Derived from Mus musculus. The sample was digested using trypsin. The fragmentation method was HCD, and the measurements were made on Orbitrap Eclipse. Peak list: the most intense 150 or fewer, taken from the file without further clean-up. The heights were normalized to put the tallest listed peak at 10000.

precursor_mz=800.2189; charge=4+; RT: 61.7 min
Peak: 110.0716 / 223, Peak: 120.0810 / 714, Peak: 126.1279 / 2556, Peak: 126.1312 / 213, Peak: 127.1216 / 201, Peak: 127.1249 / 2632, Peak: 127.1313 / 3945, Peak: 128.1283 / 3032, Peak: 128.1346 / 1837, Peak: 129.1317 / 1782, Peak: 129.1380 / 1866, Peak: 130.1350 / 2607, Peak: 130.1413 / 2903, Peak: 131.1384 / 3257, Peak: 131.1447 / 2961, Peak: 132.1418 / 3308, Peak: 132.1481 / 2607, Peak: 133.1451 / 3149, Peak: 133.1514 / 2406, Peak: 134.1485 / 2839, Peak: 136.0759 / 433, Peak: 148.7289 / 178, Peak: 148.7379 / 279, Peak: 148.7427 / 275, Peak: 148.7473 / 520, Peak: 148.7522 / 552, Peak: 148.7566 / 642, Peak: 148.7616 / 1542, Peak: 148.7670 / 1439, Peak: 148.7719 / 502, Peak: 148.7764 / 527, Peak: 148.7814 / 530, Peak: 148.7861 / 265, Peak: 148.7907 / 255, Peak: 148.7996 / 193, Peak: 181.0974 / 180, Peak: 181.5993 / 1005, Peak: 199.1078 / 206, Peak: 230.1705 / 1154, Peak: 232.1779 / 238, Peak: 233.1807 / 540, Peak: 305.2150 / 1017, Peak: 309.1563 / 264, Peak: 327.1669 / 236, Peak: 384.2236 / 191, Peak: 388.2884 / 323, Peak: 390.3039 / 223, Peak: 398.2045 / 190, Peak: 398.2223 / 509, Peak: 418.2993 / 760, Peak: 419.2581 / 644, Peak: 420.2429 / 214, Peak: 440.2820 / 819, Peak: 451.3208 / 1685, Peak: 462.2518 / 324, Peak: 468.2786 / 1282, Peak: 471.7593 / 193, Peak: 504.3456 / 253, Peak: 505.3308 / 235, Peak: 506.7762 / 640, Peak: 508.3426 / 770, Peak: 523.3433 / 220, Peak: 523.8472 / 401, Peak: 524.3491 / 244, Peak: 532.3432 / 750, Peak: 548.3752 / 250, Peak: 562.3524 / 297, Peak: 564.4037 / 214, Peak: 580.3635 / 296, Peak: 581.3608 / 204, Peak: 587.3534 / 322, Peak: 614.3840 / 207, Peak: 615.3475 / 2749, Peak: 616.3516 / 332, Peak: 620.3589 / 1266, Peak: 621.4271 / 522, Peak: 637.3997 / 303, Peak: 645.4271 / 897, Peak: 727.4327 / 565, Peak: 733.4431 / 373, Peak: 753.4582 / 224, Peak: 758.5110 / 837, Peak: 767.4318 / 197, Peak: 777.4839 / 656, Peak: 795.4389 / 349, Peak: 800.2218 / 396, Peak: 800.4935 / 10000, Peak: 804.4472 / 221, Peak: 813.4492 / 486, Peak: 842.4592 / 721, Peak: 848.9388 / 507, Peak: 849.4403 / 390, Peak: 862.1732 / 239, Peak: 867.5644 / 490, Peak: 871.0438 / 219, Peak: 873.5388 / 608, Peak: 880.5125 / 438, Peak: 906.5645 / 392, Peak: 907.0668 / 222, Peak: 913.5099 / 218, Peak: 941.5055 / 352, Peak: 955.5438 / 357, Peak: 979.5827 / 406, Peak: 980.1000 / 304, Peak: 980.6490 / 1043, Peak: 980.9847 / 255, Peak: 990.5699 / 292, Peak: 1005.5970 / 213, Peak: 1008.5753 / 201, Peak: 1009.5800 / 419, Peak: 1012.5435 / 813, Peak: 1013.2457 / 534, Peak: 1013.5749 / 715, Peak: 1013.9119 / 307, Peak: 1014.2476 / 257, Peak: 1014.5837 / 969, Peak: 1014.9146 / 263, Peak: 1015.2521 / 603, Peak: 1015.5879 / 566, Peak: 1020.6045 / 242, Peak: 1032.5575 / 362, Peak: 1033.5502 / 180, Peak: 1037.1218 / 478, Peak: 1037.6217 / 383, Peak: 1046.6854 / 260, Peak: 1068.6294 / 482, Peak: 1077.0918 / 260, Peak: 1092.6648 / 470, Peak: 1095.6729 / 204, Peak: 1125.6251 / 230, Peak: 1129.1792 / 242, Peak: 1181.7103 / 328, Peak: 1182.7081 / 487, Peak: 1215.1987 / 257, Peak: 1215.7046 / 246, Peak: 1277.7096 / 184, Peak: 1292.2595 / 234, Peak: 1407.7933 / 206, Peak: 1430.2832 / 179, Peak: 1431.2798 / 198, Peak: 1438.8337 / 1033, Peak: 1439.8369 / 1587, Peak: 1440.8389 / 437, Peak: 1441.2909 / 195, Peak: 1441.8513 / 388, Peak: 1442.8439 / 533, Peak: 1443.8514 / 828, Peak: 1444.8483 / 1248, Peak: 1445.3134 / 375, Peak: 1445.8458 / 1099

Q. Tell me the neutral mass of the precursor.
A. Take the m/z, subtract 1.00728, multiply what remains by 4, and you get 3196.846 Da.

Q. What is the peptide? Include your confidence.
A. (+304.21)-YFPTQALNFAFK(+304.21)DK(+304.21)YK(+304.21)
ID confidence: confident

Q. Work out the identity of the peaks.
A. [(120.0810, "F immonium"), (126.1279, "reporter ion"), (126.1312, "reporter ion"), (127.1216, "reporter ion"), (127.1249, "reporter ion"), (127.1313, "reporter ion"), (128.1283, "reporter ion"), (128.1346, "reporter ion"), (129.1317, "reporter ion"), (129.1380, "reporter ion"), (130.1350, "reporter ion"), (130.1413, "reporter ion"), (131.1384, "reporter ion"), (131.1447, "reporter ion"), (132.1418, "reporter ion"), (132.1481, "reporter ion"), (133.1451, "reporter ion"), (133.1514, "reporter ion"), (134.1485, "reporter ion"), (136.0759, "Y immonium"), (305.2150, "whole tag"), (309.1563, "int. PTQ-H2O"), (327.1669, "int. PTQ"), (398.2045, "int. PTQA"), (440.2820, "a1"), (451.3208, "y1"), (468.2786, "b1"), (523.8472, "y3++"), (524.3491, "y3++ isotope"), (587.3534, "a2"), (614.3840, "y2"), (615.3475, "b2"), (616.3516, "b2 isotope"), (795.4389, "b4-H2O"), (800.2218, "p++++"), (813.4492, "b4"), (871.0438, "y6++"), (906.5645, "y7++"), (907.0668, "y7++ isotope"), (913.5099, "a5"), (941.5055, "b5"), (980.1000, "y8++"), (1012.5435, "b6"), (1037.1218, "y9++"), (1037.6217, "y9++ isotope"), (1046.6854, "y3"), (1125.6251, "b7"), (1129.1792, "y11++"), (1292.2595, "y14++")]

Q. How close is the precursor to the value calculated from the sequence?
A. The error is +1.1 ppm, given a calculated m/z of 800.2181.

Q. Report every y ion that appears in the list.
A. y1, y2, y3, y6, y7, y8, y9, y11 and y14.

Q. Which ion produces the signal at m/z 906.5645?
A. The ion at m/z 906.5645 is y7++, corresponding to the last 7 residues (AFKDKYK), charge 2+.

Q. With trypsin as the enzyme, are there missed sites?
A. 2, C-terminal to K12 and K14.